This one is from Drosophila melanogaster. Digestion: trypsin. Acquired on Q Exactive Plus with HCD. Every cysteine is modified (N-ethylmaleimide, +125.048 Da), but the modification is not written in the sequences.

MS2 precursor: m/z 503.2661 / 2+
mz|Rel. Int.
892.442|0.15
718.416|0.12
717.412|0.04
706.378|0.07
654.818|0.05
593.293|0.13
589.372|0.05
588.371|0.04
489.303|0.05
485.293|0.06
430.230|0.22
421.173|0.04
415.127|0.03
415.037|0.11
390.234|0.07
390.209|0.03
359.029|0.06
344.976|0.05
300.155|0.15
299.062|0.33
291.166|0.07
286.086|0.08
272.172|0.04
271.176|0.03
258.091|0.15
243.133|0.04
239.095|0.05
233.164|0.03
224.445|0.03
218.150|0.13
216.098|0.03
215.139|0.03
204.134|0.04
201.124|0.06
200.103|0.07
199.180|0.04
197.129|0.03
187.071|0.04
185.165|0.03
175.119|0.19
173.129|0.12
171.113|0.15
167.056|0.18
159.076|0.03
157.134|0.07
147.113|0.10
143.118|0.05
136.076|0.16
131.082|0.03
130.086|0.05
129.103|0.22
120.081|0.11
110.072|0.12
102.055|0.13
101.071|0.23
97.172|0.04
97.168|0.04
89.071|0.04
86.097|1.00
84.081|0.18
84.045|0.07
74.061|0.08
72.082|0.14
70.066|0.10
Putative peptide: LGEIYPDAK - 99%
Elemental formula: C46H72N10O15; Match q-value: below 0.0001; Protein match: Karst, isoform E (kst, A8JNJ6); Protein positions: 3424-3432; Species: Drosophila melanogaster; Precursor neutral mass: 1004.518 Da; Residues whose order the peaks leave open: P6-D7
Fragment ions: imm. L/I 86.097; y1-H2O 129.103; y4 430.230; imm. K-NH3 84.081; imm. Y 136.076; y8 892.442; b3 300.155; b2 171.113; y2 218.150; imm. E 102.055; y5 593.293; imm. P 70.066; y1 147.113; y6 706.378; imm. E-H2O 84.045; y2-NH3 201.124; a2 143.118; y1-NH3 130.086
Apparently also in the isolation window: GCEVVVSGK (2+), giving y2 204.134; b2 286.086; y3 291.166; y4 390.234; b3 415.127; y5 489.303; y6 588.371; y7 717.412